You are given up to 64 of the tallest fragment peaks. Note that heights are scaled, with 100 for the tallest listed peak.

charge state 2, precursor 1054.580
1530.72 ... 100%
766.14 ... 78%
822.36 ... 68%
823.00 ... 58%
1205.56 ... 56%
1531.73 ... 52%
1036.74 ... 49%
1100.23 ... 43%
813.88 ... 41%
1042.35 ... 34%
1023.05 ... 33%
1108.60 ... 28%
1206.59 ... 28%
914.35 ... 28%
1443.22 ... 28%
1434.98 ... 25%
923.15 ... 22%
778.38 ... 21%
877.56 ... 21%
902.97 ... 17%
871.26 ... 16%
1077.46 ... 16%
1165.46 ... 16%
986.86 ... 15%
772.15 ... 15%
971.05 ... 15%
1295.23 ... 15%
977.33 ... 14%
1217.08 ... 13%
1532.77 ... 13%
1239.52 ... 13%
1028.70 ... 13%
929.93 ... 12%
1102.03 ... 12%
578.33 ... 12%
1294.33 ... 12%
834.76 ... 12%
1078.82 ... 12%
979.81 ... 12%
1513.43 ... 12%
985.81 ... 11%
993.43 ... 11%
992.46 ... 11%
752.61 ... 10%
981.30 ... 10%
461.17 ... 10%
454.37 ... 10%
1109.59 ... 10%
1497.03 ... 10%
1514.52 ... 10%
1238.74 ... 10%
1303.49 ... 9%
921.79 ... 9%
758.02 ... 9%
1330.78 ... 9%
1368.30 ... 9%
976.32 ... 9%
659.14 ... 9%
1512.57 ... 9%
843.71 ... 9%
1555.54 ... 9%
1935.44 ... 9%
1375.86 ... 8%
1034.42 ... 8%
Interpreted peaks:
y6: 778.38
y7: 877.56
y8: 976.32
y9: 1077.46
y10: 1205.56
y13: 1530.72
y13^2+: 766.14
y14^2+: 822.36
b5: 578.33
b12: 1330.78
y11-NH3: 1303.49
y10 13C: 1206.59
y13 13C: 1531.73
ID: YSVDIPLDKTVVNKDVFR
Conf.: probable, 90%
Bond coverage: 7 of 17; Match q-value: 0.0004

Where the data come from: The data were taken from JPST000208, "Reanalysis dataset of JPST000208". The material is from Homo sapiens. Recorded for this sample: material: cultured cells; health: colorectal cancer; mixed cell lines: SW480 (non-metastatic) and SW620 (metastatic). Enzyme used for proteolysis: trypsin. Spectra from LTQ Orbitrap Velos. The fragment scans are low resolution (about ±0.5 m/z).